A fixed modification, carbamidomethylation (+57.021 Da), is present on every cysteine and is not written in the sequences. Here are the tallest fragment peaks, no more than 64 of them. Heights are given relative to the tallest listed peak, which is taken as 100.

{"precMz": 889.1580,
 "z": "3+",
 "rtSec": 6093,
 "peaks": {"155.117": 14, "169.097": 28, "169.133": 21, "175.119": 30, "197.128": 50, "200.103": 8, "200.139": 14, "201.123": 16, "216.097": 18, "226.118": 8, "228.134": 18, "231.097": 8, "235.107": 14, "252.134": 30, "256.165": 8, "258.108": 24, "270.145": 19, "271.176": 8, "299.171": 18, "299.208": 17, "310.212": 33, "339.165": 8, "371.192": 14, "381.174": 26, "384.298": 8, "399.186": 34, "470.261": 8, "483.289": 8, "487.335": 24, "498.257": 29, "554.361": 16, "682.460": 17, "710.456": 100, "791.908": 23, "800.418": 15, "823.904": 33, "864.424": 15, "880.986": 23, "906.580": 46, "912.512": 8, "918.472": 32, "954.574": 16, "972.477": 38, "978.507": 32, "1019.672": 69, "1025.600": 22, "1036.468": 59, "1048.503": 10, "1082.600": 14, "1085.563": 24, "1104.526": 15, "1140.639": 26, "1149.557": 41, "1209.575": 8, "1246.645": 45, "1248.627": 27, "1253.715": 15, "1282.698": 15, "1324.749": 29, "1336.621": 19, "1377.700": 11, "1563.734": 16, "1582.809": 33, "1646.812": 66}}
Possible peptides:
#1 KVAIAAGVPVIPATEVLGDDM[Oxidation]DAIRK [fairly confident]
PTMs: oxidation on M21; Chemical formula: C117H201N31O37S; Calculated mass: 2664.4520 Da; Mass error: +0.0 ppm; Explained intensity: 58%; Bond coverage: 10 of 25; Protein match: Pyruvate carboxylase (pyc, Q5LU87); Residues: 124-149; Protein's organism: Ruegeria pomeroyi; Neutral mass: 2664.452 Da; Order taken from the database: K1-A3, I4-A6, G7-V8, P9-V10, P12-E15, G18-D19, D20-D22, A23-K26
Fragment matches: b8+ (710.46) | b11+ (1019.67) | y15+ (1646.81) | y9+ (1036.47) | b10+ (906.58) | y10+ (1149.56) | y9-CH4SO+ (972.48) | internal-PATE (399.19) | internal-PVI (310.21) | y15++ (823.90) | y15-CH4SO+ (1582.81) | y18++ (978.51) | internal-PAT-H2O (252.13) | internal-PATEV (498.26) | y11+ (1248.63) | y10-CH4SO+ (1085.56) | y4+ (487.34) | y15-CH4SO++ (791.91) | internal-PAT (270.15) | internal-AGV (228.13) | internal-AAGV (299.17) | b3+ (299.21) | a8+ (682.46) | b6+ (554.36) | y7+ (864.42) | y3-NH3++ (200.14) | internal-AAG (200.10) | internal-AIA (256.17)

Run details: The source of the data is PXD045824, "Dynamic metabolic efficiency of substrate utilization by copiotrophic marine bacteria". The study covers Alteromonas macleodii and Ruegeria pomeroyi DSS-3. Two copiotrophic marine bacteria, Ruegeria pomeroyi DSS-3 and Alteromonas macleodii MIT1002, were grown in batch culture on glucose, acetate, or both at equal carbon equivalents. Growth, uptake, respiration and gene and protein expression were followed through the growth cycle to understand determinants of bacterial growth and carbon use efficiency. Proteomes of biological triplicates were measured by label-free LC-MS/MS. The sample: strain: DSS-3; material: cells; medium: acetate. The digestion used trypsin. Instrument of acquisition: Orbitrap Fusion.